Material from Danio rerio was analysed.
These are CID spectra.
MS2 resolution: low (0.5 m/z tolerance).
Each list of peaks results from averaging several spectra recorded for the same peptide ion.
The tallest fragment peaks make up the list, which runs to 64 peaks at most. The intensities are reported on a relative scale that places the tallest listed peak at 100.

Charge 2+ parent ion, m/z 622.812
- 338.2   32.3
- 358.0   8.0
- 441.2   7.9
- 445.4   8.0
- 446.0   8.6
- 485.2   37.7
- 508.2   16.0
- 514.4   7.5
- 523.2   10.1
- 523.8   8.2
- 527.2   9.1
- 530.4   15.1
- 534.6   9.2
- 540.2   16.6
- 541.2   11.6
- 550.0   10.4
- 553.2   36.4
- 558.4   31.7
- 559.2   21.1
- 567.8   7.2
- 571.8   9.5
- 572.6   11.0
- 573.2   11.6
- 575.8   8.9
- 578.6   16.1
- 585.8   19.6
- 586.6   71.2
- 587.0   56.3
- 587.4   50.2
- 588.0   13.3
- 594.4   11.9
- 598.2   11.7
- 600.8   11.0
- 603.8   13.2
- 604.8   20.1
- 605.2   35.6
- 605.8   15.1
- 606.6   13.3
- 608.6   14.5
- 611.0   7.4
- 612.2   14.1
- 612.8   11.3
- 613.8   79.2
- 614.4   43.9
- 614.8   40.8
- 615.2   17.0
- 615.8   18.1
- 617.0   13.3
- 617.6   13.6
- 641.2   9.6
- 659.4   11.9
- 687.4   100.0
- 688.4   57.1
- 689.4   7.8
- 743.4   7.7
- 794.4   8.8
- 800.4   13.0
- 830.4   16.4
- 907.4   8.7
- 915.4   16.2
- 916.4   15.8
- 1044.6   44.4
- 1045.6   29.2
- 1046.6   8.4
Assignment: VTEDITTFYR
Chance of being right: 0.99
Calculated mass: 1243.6085 Da | Order not fixed by the main ion series: V1-T2, Y9-R10
Fragment ions: y2 338.2, b4 445.4, y3 485.2, b5-18 540.2, b5 558.4, y4 586.6, parent-18^2 613.8, b6 659.4, y5 687.4, y5+i 688.4, b7-17 743.4, y6 800.4, b8 907.4, y7 915.4, y8 1044.6, y8+i 1045.6